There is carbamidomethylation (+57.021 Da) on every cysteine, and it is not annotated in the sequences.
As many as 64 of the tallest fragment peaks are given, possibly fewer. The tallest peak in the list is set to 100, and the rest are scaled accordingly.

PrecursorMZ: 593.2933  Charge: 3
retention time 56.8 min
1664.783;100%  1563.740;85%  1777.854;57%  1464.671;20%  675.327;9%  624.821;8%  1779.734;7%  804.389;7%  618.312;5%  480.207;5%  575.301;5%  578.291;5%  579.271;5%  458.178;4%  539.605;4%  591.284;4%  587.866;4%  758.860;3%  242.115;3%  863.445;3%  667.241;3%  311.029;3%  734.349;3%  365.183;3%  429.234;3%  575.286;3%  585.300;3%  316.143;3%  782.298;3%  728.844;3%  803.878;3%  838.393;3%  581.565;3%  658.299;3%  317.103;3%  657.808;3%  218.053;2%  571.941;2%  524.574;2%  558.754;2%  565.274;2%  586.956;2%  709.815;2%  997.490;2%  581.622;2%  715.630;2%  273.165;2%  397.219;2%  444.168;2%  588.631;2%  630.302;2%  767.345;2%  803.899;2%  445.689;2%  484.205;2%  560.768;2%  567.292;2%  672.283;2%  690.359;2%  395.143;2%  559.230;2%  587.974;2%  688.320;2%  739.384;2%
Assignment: ITVDDNIKNWVDMSK (prob. 0.99)
Calculated monoisotopic mass: 1776.8716 Da
Precursor mass error: -7.6 ppm
Explained intensity: 52%
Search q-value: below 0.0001
Neutral mass: 1776.858 Da
Stretches of unproven order: D5-N6, I7-V11, M13-K15
Peak identities: y3+ = 365.183; b4+ = 429.234; int VDDN = 444.168; y4+ = 480.207; a6+ = 630.302; b6+ = 658.299; y11++ = 675.327; y12+ = 1464.671; y13+ = 1563.740; y14+ = 1664.783

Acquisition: Proteolysis: trypsin.